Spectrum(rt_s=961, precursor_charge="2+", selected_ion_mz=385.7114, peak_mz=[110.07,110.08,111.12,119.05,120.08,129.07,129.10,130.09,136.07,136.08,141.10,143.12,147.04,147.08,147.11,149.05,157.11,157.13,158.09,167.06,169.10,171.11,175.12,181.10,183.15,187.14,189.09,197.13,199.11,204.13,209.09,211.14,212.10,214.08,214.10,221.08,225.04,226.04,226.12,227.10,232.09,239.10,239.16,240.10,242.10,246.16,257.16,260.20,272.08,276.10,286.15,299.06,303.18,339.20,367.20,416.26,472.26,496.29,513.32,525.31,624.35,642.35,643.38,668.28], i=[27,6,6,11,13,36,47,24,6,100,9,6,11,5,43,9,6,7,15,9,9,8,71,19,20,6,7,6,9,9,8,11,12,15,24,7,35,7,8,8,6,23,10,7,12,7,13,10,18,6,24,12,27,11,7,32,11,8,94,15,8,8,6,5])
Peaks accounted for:
- y1, 175.12
- y2, 303.18
- y3, 416.26
- y4, 513.32
- y4(2+), 257.16
- y5, 642.35
- b2, 129.07
- y1-18, 157.11
- y1-17, 158.09
- y2-17, 286.15
- y4-17, 496.29
- y5-18, 624.35
- b3-18, 240.10
- internal PLQ, 339.20
Plausible peptides:
  GAEPLQR, high
Mods: none | Formula: C32H55N11O11 | Calculated mass: 769.4083 Da | Explained intensity: 33% | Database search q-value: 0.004 | Neutral mass: 769.408 Da | Residues whose order the peaks leave open: G1-A2

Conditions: Organism(s): Drosophila melanogaster. Sample conditions: strain: Schneider 2 (S2) cells; material: cultured cells; medium: Sf-900II serum-free medium. Proteins were subjected to digestion with trypsin.